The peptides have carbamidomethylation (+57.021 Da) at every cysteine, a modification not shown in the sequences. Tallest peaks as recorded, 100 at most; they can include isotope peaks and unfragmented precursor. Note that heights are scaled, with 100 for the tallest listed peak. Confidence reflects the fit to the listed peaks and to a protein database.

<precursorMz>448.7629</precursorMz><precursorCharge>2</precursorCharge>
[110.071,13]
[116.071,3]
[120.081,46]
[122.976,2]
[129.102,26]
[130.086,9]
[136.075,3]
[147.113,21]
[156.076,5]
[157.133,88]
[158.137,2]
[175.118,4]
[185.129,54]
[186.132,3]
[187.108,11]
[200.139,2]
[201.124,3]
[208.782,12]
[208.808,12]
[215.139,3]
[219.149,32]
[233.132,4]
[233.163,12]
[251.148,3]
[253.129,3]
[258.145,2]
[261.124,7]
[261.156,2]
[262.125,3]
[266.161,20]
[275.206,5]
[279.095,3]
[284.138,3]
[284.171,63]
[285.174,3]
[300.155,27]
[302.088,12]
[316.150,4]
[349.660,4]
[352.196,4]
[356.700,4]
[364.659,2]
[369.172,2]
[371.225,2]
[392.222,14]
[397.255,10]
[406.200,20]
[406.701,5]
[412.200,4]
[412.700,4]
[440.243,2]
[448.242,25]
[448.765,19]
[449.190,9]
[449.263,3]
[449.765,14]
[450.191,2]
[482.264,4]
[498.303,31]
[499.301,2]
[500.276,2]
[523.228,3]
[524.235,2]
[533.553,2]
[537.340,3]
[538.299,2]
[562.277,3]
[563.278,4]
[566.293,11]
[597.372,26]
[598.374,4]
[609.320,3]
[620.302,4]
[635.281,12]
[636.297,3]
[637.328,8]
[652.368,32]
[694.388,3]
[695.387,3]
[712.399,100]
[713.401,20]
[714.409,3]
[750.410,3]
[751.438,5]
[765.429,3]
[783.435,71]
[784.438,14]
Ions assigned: y1 147.113; y2 284.171; y3 397.255; y4 498.303; y5 597.372; y6 712.399; y6^2 356.700; y7 783.435; y7^2 392.222; b2 185.129; b3 300.155; b5 500.276; b7 750.410; y1-18 129.102; y1-17 130.086; y2-18 266.161; y6-18 694.388; y7-18 765.429; b5-18 482.264; a2 157.133; prec^2 448.765; int. VT 201.124; int. TI 215.139; int. IH 251.148; int. DVT 316.150; int. TIH 352.196; imm H 110.071; a2 isotope 158.137; b2 isotope 186.132; y2 isotope 285.174; prec^2 isotope 449.263; y5 isotope 598.374; y6 isotope 713.401; y6 2nd isotope 714.409; y7 isotope 784.438
Proposed sequence: LADVTIHK
ID confidence: 0.99
Explained intensity: 64% | Bonds covered: 7 of 7 | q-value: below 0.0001 | Source protein: Malonyl CoA-acyl carrier protein transacylase (BSQ49_03605, A0A3S6QNA8) | Protein's organism: Liquorilactobacillus hordei

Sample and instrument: Sample conditions: organism: Liquorilactobacillus hordei; strain: TMW 1.1822; material: whole culture cells; treatment: none (single culture); time: 10 hour; medium: water kefir medium. Proteolytic enzyme: trypsin. Instrument = Q Exactive HF; fragmentation = HCD.